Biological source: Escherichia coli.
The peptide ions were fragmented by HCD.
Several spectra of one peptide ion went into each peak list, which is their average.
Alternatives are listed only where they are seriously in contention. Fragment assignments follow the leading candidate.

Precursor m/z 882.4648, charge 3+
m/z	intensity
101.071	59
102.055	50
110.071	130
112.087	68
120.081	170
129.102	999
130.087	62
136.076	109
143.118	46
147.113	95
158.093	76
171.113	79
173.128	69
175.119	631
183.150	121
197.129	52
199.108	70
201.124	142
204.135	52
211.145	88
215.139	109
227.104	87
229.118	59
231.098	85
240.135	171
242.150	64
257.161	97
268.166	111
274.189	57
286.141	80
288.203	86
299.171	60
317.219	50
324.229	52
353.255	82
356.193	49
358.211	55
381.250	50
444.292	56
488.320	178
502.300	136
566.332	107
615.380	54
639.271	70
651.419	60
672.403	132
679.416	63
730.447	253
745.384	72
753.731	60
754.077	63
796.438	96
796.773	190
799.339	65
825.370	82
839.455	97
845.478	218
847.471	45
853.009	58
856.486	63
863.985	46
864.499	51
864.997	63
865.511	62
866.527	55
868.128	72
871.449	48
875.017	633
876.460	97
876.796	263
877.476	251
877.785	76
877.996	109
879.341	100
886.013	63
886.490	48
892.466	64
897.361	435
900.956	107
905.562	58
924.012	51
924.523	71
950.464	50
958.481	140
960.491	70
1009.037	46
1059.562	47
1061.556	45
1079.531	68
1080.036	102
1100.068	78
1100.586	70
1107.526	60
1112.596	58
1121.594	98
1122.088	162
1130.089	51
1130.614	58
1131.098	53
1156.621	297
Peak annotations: 102.055 is a1, 112.087 is immonium R-NH3, 120.081 is immonium F, 158.093 is y1-NH3, 175.119 is y1, 257.161 is y2-NH3, 274.189 is y2, 324.229 is int. PIL, 358.211 is y3-NH3, 488.320 is y4, 730.447 is y6, 745.384 is b12++, 839.455 is y21+++, 845.478 is y7, 866.527 is y15-NH3++, 875.017 is y15++, 876.460 is p-H2O+++, 876.796 is p-NH3+++, 879.341 is b7-H2O, 892.466 is b15-NH3++, 897.361 is b7, 900.956 is b15++, 924.012 is y16-NH3++, 924.523 is y16-NH3++ 13C, 958.481 is b16++, 960.491 is y8, 1059.562 is y9, 1061.556 is y18-H2O++, 1079.531 is b18++, 1080.036 is b18++ 13C, 1107.526 is b9, 1156.621 is y10
Peptide call: EEKPEFDPILLRPVDDLELTVR with a sodium ion in place of a proton (+21.982 Da) (unlocalised)
Posterior probability: 90%
From protein: DNA-directed RNA polymerase subunit alpha (rpoA, P0A7Z4)
Position in protein: 244-265